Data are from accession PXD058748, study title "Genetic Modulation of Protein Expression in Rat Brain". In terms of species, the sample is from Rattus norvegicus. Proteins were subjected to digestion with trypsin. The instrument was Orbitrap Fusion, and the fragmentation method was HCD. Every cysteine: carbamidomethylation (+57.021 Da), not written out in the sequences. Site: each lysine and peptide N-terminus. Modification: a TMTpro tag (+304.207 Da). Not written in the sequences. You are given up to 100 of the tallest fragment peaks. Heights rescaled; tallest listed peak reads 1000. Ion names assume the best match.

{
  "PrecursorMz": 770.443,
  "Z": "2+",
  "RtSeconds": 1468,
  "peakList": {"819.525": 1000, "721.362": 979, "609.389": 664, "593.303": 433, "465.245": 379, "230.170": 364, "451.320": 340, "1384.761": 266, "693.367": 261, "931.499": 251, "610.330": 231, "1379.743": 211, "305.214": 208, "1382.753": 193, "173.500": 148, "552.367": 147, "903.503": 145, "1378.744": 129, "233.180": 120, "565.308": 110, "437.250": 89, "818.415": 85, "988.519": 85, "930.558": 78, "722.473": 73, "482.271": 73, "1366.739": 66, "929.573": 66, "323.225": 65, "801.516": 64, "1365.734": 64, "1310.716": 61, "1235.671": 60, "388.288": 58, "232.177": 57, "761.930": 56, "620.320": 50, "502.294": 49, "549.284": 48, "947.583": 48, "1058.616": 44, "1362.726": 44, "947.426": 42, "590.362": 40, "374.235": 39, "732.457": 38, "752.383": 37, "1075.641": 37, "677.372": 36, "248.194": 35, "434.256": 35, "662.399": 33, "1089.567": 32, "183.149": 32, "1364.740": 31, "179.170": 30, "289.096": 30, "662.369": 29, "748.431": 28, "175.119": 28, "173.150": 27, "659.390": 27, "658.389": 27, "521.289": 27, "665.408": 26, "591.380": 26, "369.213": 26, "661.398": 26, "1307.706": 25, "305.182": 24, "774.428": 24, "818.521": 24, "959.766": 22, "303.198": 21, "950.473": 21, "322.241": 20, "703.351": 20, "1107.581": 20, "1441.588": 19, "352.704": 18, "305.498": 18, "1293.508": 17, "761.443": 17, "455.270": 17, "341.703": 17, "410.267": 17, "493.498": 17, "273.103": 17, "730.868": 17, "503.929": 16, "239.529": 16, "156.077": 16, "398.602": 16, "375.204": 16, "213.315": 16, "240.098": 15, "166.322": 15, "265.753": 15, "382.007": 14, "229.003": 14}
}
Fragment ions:
451.320: y1 +K
552.367: y2 +T
609.389: y3 +G
722.473: y4 +I
819.525: y5 +P
410.267: y5²⁺
947.583: y6 +Q
1075.641: y7 +Q
465.245: b1 +C
593.303: b2 +Q
721.362: b3 +Q
818.415: b4 +P
931.499: b5 +I
988.519: b6 +G
1089.567: b7 +T
591.380: y3-H2O
801.516: y5-H2O
929.573: y6-H2O
930.558: y6-NH3
1058.616: y7-NH3
703.351: b3-H2O
437.250: a1
565.308: a2
693.367: a3
903.503: a5
761.443: p-H2O²⁺
761.930: p-NH3²⁺
369.213: int PIGT
305.214: cleaved tag
Candidates: {"CQQPIGTK": 0.99}
Molecular formula: C54[13C]14H116N14[15N]4O19S | Theoretical neutral mass: 1538.8736 Da | Intensity explained: 62% | Backbone bonds with an ion: 7 of 7 | Protein's organism: Rattus norvegicus | Precursor neutral mass: 1538.871 Da | Order taken from the database: none